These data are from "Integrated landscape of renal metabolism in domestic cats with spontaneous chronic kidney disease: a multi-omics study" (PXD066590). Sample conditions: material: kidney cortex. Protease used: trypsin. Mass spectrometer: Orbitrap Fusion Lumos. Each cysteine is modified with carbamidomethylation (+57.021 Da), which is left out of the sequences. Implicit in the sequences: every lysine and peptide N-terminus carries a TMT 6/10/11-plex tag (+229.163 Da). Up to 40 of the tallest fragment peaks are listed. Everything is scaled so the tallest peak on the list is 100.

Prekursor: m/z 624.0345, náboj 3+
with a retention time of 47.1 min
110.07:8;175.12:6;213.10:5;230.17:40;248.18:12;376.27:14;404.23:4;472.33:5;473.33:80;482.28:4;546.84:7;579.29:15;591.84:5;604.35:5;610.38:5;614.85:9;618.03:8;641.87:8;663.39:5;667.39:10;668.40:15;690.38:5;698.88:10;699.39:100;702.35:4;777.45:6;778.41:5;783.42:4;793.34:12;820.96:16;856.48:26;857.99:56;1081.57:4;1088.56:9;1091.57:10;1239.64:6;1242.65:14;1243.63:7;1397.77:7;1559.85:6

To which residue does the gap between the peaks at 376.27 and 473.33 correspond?
Taking the difference yields 97.06, in agreement with proline (P), residue mass 97.05.

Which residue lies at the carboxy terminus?
It is lysine (K).

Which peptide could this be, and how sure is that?
1. SSSISSFKDPK (confidence 0.99)

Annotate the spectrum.
whole tag = 230.17 | y1 = 376.27 | b2 = 404.23 | y2 = 473.33 | y5++ = 546.84 | b4 = 604.35 | p-H2O+++ = 618.03 | b8++ = 641.87 | b9-H2O++ = 690.38 | b9++ = 699.39 | y10++ = 777.45 | b6 = 778.41 | b9 = 1397.77

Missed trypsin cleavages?
1; cleavage was missed after K8.